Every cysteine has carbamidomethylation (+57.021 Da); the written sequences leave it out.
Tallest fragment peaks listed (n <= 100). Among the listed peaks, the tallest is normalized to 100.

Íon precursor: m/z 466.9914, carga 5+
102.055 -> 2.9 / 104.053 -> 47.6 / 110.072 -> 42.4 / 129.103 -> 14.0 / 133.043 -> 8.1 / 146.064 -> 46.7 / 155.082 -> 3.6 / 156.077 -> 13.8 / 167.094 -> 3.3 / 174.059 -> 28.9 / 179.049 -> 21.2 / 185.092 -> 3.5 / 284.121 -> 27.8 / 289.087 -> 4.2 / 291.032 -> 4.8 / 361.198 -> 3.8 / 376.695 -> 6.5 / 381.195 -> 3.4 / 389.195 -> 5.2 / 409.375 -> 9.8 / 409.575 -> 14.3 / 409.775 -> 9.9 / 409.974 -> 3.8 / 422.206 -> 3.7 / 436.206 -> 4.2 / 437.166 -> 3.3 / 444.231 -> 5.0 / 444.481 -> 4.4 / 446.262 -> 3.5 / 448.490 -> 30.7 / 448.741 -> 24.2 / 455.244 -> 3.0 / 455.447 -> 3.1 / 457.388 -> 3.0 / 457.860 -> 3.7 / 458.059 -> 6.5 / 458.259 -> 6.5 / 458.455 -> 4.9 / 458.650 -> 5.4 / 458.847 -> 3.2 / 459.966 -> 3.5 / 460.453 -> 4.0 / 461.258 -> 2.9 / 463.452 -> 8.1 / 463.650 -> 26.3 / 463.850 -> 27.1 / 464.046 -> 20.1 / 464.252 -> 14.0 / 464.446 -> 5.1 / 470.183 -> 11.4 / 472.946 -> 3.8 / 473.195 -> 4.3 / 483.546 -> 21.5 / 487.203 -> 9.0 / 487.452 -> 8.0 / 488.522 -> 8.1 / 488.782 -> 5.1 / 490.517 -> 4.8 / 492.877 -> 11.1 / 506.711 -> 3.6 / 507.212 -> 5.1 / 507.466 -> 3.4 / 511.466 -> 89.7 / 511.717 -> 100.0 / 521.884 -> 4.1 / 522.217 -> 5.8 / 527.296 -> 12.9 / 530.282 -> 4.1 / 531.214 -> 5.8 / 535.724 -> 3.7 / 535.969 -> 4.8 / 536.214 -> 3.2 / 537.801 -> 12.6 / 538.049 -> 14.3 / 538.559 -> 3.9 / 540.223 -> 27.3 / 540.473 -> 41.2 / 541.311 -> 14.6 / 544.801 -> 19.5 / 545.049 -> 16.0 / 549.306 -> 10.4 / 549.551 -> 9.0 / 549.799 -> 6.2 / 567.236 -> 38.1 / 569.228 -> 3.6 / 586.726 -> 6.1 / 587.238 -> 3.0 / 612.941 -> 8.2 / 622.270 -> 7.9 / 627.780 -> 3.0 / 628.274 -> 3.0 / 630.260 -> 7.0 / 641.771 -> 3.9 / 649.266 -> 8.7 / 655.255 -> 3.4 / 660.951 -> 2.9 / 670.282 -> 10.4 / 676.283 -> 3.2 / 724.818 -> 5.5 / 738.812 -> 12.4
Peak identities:
511.717  b9²⁺
104.053  Imm-M
146.064  a1
110.072  Imm-H
567.236  y5
174.059  b1
284.121  y5²⁺
540.223  b5
179.049  y1
409.575  y19⁵⁺ 13C
470.183  y4
409.775  y19⁵⁺ 13C2
409.375  y19⁵⁺
649.266  y18³⁺
133.043  Imm-C(cam)
630.260  y17³⁺
586.726  y11²⁺
389.195  int. GHPP
490.517  y13³⁺
289.087  b2
409.974  y19⁵⁺ 13C3
506.711  y10²⁺
655.255  y12²⁺
437.166  y12³⁺
536.214  y14³⁺
Proposed sequence: [Acetyl]-MDPGPKGHCHCGGHGHPPGHC
Chance of being right: 0.99
Also possible: none
Theoretical neutral mass: 2329.9099 Da
Error: +4.6 ppm
Backbone bonds with an ion: 13 of 20
Protein: Proline, histidine and glycine-rich protein 1 (PHGR1, C9JFL3)
Residues: 1-21
Taxon: Homo sapiens
Measured neutral mass: 2329.921 Da
Residues the ladder does not order: K6-G7, G12-H16, P18-H20

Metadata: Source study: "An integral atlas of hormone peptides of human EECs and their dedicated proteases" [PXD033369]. The biological material was derived from Homo sapiens. Lysates: urea lysis, methanol/chloroform peptide extraction; supernatants acidified. Reduction/alkylation, Oasis HLB SPE. Nano-LC C18 (Poroshell 50 cm), 95 min gradient, Orbitrap Exploris 480 DDA, stepped HCD. Digestion: none; peptides measured without protease treatment. Instrument: Orbitrap Exploris 480.